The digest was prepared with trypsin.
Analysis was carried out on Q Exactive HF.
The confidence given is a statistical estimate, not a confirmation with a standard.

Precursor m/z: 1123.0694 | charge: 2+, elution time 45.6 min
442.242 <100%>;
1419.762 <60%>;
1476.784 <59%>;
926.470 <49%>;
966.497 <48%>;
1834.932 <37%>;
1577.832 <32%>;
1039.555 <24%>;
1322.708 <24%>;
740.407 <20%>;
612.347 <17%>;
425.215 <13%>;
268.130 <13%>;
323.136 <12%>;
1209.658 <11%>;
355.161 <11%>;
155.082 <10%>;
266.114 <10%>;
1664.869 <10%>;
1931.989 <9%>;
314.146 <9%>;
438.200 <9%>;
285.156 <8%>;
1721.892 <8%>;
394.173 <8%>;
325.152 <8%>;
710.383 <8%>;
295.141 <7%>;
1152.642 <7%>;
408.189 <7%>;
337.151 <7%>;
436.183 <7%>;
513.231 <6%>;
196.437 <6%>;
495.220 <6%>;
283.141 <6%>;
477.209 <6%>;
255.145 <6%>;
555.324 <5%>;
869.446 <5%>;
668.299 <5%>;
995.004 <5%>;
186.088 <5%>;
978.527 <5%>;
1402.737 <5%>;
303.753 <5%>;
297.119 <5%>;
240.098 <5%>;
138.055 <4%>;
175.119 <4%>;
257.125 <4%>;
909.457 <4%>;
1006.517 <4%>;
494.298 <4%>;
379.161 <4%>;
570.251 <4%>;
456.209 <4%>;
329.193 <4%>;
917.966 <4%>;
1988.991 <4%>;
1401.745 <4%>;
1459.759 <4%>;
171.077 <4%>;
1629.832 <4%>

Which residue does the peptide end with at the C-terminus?
The residue is arginine (R).

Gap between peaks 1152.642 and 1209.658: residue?
gap=57.016; residue=glycine (G); residue mass=57.021

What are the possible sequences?
  GAQGPP[Oxidation]GSTGPP[Oxidation]GLIGEQGIP[Oxidation]GPR [very likely, 90%]

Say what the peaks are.
442.242 -> y(4) | 1419.762 -> y(14) | 1476.784 -> y(15) | 926.470 -> y(9) | 966.497 -> y(20) 2+ | 1834.932 -> y(19) | 1577.832 -> y(16) | 1039.555 -> y(10) | 1322.708 -> y(13) | 740.407 -> y(7) | 612.347 -> y(6) | 425.215 -> y(4)-NH3 | 268.130 -> internal GPP[Oxidation] | 1209.658 -> y(12) | 355.161 -> internal PP[Oxidation]GS | 155.082 -> internal GP | 1664.869 -> y(17) | 1931.989 -> y(20) | 314.146 -> b(4) | 1721.892 -> y(18) | 394.173 -> b(5)-NH3 | 325.152 -> internal GPP[Oxidation]G | 710.383 -> y(14) 2+ | 1152.642 -> y(11) | 513.231 -> internal PP[Oxidation]GSTG | 283.141 -> internal QGP | 255.145 -> y(2)-NH3 | 555.324 -> y(5) | 869.446 -> y(8) | 668.299 -> b(8) | 995.004 -> y(21) 2+ | 186.088 -> internal QG | 1402.737 -> y(14)-NH3 | 297.119 -> b(4)-NH3 | 240.098 -> b(3)-NH3 | 175.119 -> y(1) | 257.125 -> b(3) | 494.298 -> internal PP[Oxidation]GLI | 456.209 -> internal PP[Oxidation]GST | 329.193 -> y(3) | 917.966 -> y(19) 2+ | 1988.991 -> y(21) | 1401.745 -> y(14)-H2O | 1459.759 -> y(15)-NH3 | 171.077 -> internal P[Oxidation]G

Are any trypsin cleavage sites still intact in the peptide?
None were missed.

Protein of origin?
Collagen alpha-3(VI) chain (COL6A3, A0A5F5PTP6), residues 2334 to 2357.

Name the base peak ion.
The peak at m/z 442.242 comes from y(4), that is, the last 4 residues (PGPR), charge 1+.

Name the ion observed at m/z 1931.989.
Identity of m/z 1931.989: y(20) - the last 20 residues (PPGSTGPPGLIGEQGIPGPR), charge 1+.